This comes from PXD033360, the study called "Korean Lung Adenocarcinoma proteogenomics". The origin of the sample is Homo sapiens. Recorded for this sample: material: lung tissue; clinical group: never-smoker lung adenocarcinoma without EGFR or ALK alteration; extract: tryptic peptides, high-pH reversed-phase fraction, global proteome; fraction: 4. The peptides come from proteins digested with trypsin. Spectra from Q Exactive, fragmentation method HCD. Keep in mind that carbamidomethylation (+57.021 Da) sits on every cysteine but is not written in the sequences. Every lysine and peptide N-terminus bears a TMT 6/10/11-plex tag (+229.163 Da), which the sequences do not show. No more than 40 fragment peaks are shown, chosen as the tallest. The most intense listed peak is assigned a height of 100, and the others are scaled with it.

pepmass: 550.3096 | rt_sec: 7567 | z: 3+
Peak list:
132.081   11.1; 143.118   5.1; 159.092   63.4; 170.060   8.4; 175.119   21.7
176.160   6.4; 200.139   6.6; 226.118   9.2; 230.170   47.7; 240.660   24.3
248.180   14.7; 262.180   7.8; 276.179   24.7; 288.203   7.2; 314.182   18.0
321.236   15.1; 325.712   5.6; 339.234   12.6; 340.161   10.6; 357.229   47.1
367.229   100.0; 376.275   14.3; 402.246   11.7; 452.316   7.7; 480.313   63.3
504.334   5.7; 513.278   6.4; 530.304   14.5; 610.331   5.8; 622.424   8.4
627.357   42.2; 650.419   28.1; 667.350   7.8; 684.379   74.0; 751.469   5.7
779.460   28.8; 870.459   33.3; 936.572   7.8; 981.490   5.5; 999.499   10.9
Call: HLAVEWGPQNIR
Certainty: confident
Runners-up: none
PTMs: only the fixed ones
Chemical formula: C72[13C]4H118N21[15N]O19
Monoisotopic mass: 1647.9048 Da
Matched intensity: 82%
Bond coverage: 11 of 11
Protein match: Peroxisomal 2,4-dienoyl-CoA reductase [(3E)-enoyl-CoA-producing] (DECR2, Q9NUI1)
Location: 191-202
Protein's organism: Homo sapiens
Order taken from the database: none
Interpreted peaks:
175.119  y1
288.203  y2
402.246  y3
530.304  y4
627.357  y5
314.182  y5 2+
684.379  y6
870.459  y7
999.499  y8
367.229  b1
480.313  b2
240.660  b2 2+
276.179  b3 2+
650.419  b4
325.712  b4 2+
779.460  b5
513.278  y4-NH3
610.331  y5-NH3
667.350  y6-NH3
981.490  y8-H2O
339.234  a1
452.316  a2
622.424  a4
751.469  a5
226.118  int PQ
340.161  int PQN
159.092  imm. W
230.170  whole tag